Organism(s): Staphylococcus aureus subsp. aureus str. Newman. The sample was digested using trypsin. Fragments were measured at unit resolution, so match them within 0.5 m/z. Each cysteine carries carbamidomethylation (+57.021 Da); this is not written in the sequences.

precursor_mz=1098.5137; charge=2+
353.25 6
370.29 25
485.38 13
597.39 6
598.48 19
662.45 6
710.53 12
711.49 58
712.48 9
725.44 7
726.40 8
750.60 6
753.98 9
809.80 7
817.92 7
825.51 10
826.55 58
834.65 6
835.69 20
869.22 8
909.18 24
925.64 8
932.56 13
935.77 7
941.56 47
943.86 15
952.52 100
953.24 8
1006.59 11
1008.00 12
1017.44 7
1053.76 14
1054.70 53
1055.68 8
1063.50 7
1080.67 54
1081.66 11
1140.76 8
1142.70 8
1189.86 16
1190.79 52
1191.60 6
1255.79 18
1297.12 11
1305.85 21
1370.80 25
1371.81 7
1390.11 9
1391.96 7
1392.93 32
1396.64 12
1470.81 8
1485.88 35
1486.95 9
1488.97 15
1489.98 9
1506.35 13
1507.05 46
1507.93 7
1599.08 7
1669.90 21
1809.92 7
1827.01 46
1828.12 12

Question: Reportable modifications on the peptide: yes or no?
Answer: Yes, the peptide is modified: a heavy SILAC label on K9 and a heavy SILAC label on R18.

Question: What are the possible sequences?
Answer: YESFYNSDK(+8.01)LDDILDQGR(+10.01) (99%)

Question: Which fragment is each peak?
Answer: y3-17 (353.25) | y3 (370.29) | y4 (485.38) | y5 (598.48) | a5 (662.45) | y6 (711.49) | y6 iso1 (712.48) | y13^2 (753.98) | y7 (826.55) | y14^2 (835.69) | y15^2 (909.18) | y8 (941.56) | y16^2 (952.52) | b8 (1006.59) | y9 (1054.70) | y9 iso1 (1055.68) | b9 (1142.70) | y10 (1190.79) | y10 iso1 (1191.60) | b10 (1255.79) | y11 (1305.85) | b11 (1370.80) | b11 iso1 (1371.81) | y12 (1392.93) | b12 (1485.88) | b12 iso1 (1486.95) | y13-18 (1488.97) | y13-18 iso1 (1489.98) | y13 (1507.05) | y13 iso1 (1507.93) | y14 (1669.90) | b15-17 (1809.92) | b15 (1827.01) | b15 iso1 (1828.12)

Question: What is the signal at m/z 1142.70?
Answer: mz=1142.70; ion=b9; description=the first 9 residues (YESFYNSDK), charge 1+

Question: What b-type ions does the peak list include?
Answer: b8, b9, b10, b11, b12 and b15.

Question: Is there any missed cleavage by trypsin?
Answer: Zero missed sites.

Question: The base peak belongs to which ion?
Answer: Peak m/z 952.52 -> y16^2: the last 16 residues (SFYNSDKLDDILDQGR), charge 2+.